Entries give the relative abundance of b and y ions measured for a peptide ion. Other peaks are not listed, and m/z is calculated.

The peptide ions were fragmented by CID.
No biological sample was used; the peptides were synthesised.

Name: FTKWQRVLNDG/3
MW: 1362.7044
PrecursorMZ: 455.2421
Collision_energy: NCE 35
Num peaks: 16
191.066 18 y2
249.123 11 b2
305.109 11 y3
346.182 5 b5²⁺
377.218 5 b3
401.214 9 y7²⁺
418.193 7 y4
424.232 59 b6²⁺
473.767 18 b7²⁺
494.254 5 y8²⁺
517.262 2 y5
530.309 48 b8²⁺
558.301 32 y9²⁺
587.330 77 b9²⁺
608.825 18 y10²⁺
644.844 100 b10²⁺

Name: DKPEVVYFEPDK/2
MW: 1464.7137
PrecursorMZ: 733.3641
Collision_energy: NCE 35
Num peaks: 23
244.129 3 b2
341.182 2 b3
359.193 11 y3
470.225 5 b4
488.235 4 y4
563.277 2 y9²⁺
569.293 6 b5
602.798 3 b10²⁺
611.803 32 y10²⁺
635.304 8 y5
660.311 2 b11²⁺
668.361 9 b6
675.851 28 y11²⁺
798.367 23 y6
831.425 3 b7
897.435 24 y7
978.493 5 b8
996.504 11 y8
1107.536 14 b9
1125.546 5 y9
1204.589 2 b10
1222.599 100 y10
1319.615 3 b11

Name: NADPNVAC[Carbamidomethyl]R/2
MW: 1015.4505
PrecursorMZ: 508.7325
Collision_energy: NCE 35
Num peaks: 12
175.119 11 y1
186.087 28 b2
301.114 33 b3
358.679 11 y6²⁺
406.187 17 y3
416.193 11 y7²⁺
451.711 11 y8²⁺
611.278 11 b6
619.298 17 y5
716.351 100 y6
831.378 39 y7
842.346 11 b8

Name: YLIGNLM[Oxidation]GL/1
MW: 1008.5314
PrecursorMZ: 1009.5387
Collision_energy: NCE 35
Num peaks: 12
336.159 10 y3
390.239 3 b3
447.260 1 b4
449.243 11 y4
561.303 15 b5
563.286 7 y5
620.307 41 y6
674.387 36 b6
733.391 100 y7
821.423 44 b7
846.475 3 y8
878.444 31 b8

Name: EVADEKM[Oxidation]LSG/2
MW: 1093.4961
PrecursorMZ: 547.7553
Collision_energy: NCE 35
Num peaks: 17
163.071 30 y2
229.118 18 b2
276.155 12 y3
300.155 9 b3
398.181 12 y7²⁺
415.182 18 b4
423.191 9 y4
433.700 42 y8²⁺
466.723 15 b8²⁺
483.234 9 y9²⁺
510.239 100 b9²⁺
672.320 6 b6
680.328 42 y6
795.355 52 y7
819.355 12 b7
866.392 88 y8
932.439 61 b8

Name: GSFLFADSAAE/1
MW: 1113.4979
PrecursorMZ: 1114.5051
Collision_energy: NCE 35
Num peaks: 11
492.194 2 y5
552.282 4 b5
563.231 8 y6
623.319 8 b6
710.299 14 y7
738.346 13 b7
823.383 6 y8
825.378 18 b8
896.415 96 b9
967.452 100 b10
970.452 4 y9

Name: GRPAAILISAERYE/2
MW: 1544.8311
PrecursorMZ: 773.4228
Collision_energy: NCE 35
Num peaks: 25
311.124 3 y2
340.216 2 b7²⁺
382.220 2 b4
396.758 1 b8²⁺
453.257 4 b5
467.225 22 y3
540.314 3 b11²⁺
566.341 8 b6
596.267 3 y4
618.335 68 y11²⁺
667.305 9 y5
679.425 16 b7
699.896 13 b13²⁺
744.912 4 y13²⁺
754.337 18 y6
792.509 18 b8
867.421 21 y7
879.541 7 b9
950.578 8 b10
980.505 30 y8
1079.621 29 b11
1093.589 14 y9
1164.626 10 y10
1235.663 3 y11
1332.716 100 y12

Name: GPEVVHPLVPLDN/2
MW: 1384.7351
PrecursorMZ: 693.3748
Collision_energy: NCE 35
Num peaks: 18
248.088 2 y2
383.193 1 b4
458.225 63 y4
482.261 2 b5
557.293 4 y5
569.835 2 b11²⁺
619.320 6 b6
627.348 14 b12²⁺
664.864 2 y12²⁺
670.377 1 y6
767.430 5 y7
829.457 4 b8
904.489 6 y8
928.525 100 b9
1003.557 3 y9
1102.625 2 y10
1138.662 6 b11
1253.689 2 b12

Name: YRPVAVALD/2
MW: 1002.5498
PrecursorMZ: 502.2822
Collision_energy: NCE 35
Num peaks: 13
247.129 6 y2
318.166 5 y3
320.172 2 b2
379.221 15 b7²⁺
417.234 3 y4
435.763 100 b8²⁺
488.271 2 y5
516.293 1 b4
587.340 4 y6
684.393 2 y7
686.398 14 b6
757.436 21 b7
870.520 2 b8

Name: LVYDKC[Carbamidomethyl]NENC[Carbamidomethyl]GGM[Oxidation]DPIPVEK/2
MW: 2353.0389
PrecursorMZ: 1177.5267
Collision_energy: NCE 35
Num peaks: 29
472.277 78 y4
491.250 3 b4
619.345 3 b5
682.413 100 y6
779.376 10 b6
797.440 8 y7
893.419 5 b7
932.405 35 y16²⁺
944.476 3 y8
989.919 10 y17²⁺
1001.497 3 y9
1022.461 18 b8
1039.953 12 b18²⁺
1058.519 13 y10
1071.450 23 y18²⁺
1104.474 10 b19²⁺
1120.985 2 y19²⁺
1136.504 27 b9
1218.549 8 y11
1296.535 8 b10
1332.592 17 y12
1353.556 3 b11
1410.578 2 b12
1461.635 7 y13
1557.613 7 b13
1575.678 12 y14
1672.640 88 b14
1735.708 13 y15
1882.777 45 b16